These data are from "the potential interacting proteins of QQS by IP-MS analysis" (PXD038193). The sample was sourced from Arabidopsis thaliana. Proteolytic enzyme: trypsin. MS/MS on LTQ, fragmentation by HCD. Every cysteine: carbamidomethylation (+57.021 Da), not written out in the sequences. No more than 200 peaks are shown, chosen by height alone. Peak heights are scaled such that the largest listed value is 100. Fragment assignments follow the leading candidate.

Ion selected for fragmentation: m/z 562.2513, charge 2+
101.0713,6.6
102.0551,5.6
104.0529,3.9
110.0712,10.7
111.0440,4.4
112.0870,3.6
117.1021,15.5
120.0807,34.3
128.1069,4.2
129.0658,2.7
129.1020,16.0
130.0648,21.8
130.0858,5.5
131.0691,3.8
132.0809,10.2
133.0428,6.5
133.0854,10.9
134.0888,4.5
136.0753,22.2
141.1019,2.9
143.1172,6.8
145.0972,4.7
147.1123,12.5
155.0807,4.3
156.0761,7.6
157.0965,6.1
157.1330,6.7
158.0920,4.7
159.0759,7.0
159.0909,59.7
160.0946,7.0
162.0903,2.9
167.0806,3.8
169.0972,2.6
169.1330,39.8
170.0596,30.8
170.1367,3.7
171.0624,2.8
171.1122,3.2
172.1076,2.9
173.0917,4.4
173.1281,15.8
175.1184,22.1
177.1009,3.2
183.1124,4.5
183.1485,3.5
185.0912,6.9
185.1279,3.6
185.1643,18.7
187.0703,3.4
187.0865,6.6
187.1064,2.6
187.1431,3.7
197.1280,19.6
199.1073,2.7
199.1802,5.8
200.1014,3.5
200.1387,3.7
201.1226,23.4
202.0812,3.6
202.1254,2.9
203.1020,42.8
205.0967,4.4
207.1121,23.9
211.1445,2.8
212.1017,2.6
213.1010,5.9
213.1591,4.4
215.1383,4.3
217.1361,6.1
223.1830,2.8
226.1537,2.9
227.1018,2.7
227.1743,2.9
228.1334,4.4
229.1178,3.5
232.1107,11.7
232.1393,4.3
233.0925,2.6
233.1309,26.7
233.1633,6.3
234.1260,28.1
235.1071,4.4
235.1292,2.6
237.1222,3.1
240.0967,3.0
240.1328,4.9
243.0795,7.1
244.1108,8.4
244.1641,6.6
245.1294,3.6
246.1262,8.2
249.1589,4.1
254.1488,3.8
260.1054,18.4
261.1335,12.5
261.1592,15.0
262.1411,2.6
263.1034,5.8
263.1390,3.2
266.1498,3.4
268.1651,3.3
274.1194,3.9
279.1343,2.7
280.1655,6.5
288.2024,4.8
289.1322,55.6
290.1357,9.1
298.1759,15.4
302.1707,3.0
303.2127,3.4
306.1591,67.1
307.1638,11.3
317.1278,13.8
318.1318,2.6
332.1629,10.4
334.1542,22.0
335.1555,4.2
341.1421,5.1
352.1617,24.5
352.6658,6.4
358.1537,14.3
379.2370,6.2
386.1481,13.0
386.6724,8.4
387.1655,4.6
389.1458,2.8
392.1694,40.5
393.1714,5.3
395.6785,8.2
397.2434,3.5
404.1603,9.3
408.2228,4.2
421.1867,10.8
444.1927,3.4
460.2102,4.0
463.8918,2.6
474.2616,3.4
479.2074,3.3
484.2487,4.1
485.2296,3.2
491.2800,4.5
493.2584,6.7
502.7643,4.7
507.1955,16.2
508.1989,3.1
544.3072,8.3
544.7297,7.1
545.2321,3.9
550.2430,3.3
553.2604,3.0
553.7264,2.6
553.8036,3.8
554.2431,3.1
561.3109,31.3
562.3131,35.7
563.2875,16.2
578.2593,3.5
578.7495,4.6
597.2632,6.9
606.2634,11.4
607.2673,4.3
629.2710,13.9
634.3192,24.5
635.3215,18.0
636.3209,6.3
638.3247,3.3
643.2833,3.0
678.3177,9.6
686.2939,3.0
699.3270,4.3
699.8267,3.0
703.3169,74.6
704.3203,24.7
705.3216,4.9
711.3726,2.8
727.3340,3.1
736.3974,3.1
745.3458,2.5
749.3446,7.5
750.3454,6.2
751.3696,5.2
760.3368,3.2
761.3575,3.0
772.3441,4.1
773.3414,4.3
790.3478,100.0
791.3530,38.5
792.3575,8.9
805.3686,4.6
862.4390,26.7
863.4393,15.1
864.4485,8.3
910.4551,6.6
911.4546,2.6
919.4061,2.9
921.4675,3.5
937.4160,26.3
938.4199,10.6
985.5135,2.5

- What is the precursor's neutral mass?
  1122.488 Da. Working: subtract the proton mass 1.00728 from the m/z, then multiply by 2.

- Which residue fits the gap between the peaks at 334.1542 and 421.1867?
  Observed difference: 87.0325. Matching residue: serine (S). Residue mass: 87.0320.

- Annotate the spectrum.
  112.0870 immonium R-NH3, 120.0807 immonium F, 133.0428 immonium C(cam), 158.0920 y1-NH3, 159.0909 immonium W, 160.0946 immonium W+i, 175.1184 y1, 232.1393 y2, 306.1591 a2, 307.1638 a2+i, 334.1542 b2, 335.1555 b2+i, 352.1617 y6(2+), 352.6658 y6(2+)+i, 386.6724 y7-H2O(2+), 387.1655 y7-NH3(2+), 392.1694 y3, 393.1714 y3+i, 395.6785 y7(2+), 421.1867 b3, 460.2102 y8-H2O(2+), 507.1955 y4, 508.1989 y4+i, 606.2634 y5, 607.2673 y5+i, 686.2939 y6-NH3, 703.3169 y6, 704.3203 y6+i, 705.3216 y6+2i, 772.3441 y7-H2O, 790.3478 y7, 791.3530 y7+i, 792.3575 y7+2i, 919.4061 y8-H2O, 937.4160 y8, 938.4199 y8+i

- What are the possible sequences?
  WFSPVDCGR
Est. probability: 0.99